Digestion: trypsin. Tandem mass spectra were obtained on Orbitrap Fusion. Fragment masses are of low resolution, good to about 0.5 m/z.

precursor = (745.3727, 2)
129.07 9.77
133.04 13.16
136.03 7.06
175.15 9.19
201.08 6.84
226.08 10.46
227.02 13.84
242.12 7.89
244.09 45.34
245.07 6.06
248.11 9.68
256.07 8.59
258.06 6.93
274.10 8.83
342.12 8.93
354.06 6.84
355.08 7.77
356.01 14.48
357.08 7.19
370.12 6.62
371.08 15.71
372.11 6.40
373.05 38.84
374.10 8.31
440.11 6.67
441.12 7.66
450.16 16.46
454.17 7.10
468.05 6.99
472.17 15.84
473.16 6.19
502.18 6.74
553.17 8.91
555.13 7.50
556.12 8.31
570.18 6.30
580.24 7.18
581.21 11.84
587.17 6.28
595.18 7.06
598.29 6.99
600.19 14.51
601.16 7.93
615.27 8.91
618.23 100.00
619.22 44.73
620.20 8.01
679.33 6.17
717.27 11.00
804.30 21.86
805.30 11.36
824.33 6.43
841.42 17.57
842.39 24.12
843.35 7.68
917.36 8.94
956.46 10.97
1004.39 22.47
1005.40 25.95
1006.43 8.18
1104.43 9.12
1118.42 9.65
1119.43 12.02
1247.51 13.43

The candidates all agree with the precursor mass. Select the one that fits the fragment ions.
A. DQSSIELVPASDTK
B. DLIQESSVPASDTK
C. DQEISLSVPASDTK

Answer: C

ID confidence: confident, 99%
Annotated peaks: 618.23 = y6; 244.09 = b2; 619.22 = y6 isotope; 373.05 = b3; 1004.39 = y10; 804.30 = y8; 450.16 = y4; 600.19 = y6-H2O; 356.01 = b3-NH3; 227.02 = b2-NH3; 805.30 = y8 isotope; 717.27 = y7; 226.08 = b2-H2O; 129.07 = y1-H2O; 248.11 = y2; 917.36 = y9; 374.10 = b3 isotope; 556.12 = b5-NH3; 355.08 = b3-H2O; 555.13 = b5-H2O; 468.05 = b4-H2O